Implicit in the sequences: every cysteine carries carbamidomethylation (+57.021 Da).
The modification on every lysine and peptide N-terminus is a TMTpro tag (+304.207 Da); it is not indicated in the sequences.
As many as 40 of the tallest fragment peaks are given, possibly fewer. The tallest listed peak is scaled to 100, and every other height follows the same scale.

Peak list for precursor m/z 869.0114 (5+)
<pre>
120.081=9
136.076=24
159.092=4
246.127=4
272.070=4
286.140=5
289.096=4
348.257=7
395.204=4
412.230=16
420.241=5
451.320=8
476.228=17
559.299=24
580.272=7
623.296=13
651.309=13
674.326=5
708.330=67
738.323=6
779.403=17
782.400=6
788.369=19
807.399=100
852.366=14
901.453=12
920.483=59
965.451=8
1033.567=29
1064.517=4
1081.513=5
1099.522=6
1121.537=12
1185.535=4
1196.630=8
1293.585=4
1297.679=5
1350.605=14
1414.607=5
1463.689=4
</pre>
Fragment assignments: y(4) (476.23), y(5) +F (623.30), y(6) +D (738.32), y(7) +N (852.37), y(8) +I (965.45), y(10) +GY (1185.54), y(13) +GGN[+0.9840] (1414.61), b(1) +D (420.24), b(2) +C (580.27), b(3) +A (651.31), b(4) +G (708.33), b(5) +V (807.40), b(6) +I (920.48), b(7) +L (1033.57), b(8) +Y (1196.63), b(9) +T (1297.68), y(4)-CH4SO (412.23), y(5)-CH4SO (559.30), y(6)-CH4SO (674.33), y(7)-CH4SO (788.37), y(8)-CH4SO (901.45), y(9)-CH4SO (1064.52), y(10)-CH4SO (1121.54), y(12)-CH4SO (1293.59), y(13)-CH4SO (1350.61), y(14)-CH4SO (1463.69), a(5) (779.40), internal LDG (286.14), internal QC (289.10), immonium F (120.08), immonium Y (136.08)
Best candidate: DCAGVILYTAECATQVALDGIQCLGGN[+0.9840]GYINDFPM[+15.9949]GR
ID confidence: favoured
Next best: DCAGVILYTAECATQVALDGIQCLGGN[+0.9840]GYINDFP[+15.9949]MGR (outside chance)
The peaks do not settle the modification site.
Protein's organism: Rattus norvegicus | Neutral mass: 4340.021 Da

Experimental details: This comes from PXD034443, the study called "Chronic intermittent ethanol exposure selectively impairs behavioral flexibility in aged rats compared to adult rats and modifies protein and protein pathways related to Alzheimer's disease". The specimen is from Rattus norvegicus. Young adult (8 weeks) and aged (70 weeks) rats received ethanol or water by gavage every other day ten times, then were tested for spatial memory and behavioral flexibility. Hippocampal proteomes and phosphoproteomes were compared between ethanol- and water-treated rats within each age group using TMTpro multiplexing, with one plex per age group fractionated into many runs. Experimental condition: material: hippocampus; time: aged (70 weeks old at start); tmt mix: ethanol gavage and water gavage rats; fraction: 17. Proteins were cut into peptides with trypsin. Note that the instrument was Q Exactive HF.